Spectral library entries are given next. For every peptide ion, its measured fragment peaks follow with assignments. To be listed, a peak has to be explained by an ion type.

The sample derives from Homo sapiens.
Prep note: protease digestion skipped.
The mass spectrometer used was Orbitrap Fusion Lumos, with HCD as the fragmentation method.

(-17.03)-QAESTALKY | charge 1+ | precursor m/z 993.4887
155.082	9	a2
171.076	10	int(ST-H2O)
183.076	4	b2
189.087	4	int(ST)
242.186	15	int(LK)
284.124	4	a3
310.176	34	y2
312.119	35	b3
381.141	6	b4-H2O
399.150	7	b4
423.261	11	y3
482.188	54	b5-H2O
494.296	6	y4
500.199	8	b5
553.225	100	b6-H2O
571.236	14	b6
595.347	3	y5
682.377	5	y6
684.321	3	b7
975.476	7	precursor-H2O
Posterior probability: 0.99

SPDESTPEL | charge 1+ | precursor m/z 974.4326
157.097	16	a2
185.092	17	b2
199.108	20	int(TP)
213.087	27	int(PD)
227.103	46	int(PE)
243.134	14	y2-H2O
245.077	12	int(DE)
261.145	7	y2
300.119	52	b3
340.187	8	y3-H2O
342.130	53	int(PDE)
358.197	94	y3
401.167	27	a4
411.151	41	b4-H2O
429.162	100	b4
459.245	26	y4
498.183	31	b5-H2O
516.194	21	b5
589.247	9	a6
599.231	50	b6-H2O
617.242	20	b6
Posterior probability: 0.99

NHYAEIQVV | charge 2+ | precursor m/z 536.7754
110.071	6	imm H
118.086	9	y1
136.076	6	imm Y
217.155	30	y2
242.150	8	int(IQ)
243.134	43	int(EI)
252.109	20	b2
364.672	9	b6++
415.173	19	b3
486.210	16	b4
598.226	8	b5-NH3
615.252	100	b5
700.341	7	a6
728.336	75	b6
828.400	8	a7
839.369	8	b7-NH3
856.395	74	b7
955.459	6	b8
Posterior probability: 0.99

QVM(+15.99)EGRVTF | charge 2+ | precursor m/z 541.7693
120.081	14	imm F
166.086	21	y1
183.113	17	int(VT-H2O)
200.139	27	a2
201.123	5	int(VT)
210.124	9	b2-H2O
211.107	5	b2-NH3
228.134	10	b2
249.123	5	y2-H2O
267.134	12	y2
358.143	21	b3-NH3
396.206	9	y7-CH4SO++
428.204	8	y7++
450.225	5	b8-H2O++
459.229	9	b8++
532.764	100	precursor-H2O++
579.325	33	y5
690.363	6	y6-H2O
700.310	12	b6-NH3
708.368	45	y6
791.405	31	y7-CH4SO
799.376	9	b7-NH3
855.403	50	y7
900.427	8	b8-NH3
Posterior probability: 0.99